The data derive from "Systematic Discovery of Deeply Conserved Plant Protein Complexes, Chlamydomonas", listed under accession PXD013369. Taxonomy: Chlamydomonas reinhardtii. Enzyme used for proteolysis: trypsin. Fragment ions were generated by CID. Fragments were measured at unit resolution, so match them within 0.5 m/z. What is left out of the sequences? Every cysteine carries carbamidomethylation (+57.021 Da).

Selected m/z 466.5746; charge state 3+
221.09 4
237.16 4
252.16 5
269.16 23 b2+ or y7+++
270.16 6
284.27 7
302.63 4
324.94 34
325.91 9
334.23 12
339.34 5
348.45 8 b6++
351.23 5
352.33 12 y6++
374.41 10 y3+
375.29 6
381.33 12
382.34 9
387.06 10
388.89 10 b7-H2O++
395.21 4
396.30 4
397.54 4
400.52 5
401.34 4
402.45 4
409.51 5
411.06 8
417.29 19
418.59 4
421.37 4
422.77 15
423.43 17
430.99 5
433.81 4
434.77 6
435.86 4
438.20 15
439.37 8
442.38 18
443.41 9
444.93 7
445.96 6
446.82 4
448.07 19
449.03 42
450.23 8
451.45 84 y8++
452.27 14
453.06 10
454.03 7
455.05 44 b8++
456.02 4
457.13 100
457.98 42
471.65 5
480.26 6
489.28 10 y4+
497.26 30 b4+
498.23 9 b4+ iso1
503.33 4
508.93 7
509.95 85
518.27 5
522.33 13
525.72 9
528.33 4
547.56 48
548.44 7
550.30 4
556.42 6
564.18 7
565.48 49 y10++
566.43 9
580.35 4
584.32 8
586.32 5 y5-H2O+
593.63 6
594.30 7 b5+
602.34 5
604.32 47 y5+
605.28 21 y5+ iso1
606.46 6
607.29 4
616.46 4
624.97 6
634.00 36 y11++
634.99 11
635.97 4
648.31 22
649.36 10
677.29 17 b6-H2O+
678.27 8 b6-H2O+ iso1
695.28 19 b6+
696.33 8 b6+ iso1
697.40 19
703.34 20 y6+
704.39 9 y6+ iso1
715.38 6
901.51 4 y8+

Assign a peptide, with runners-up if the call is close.
MHLDPTVDDVKK, 99%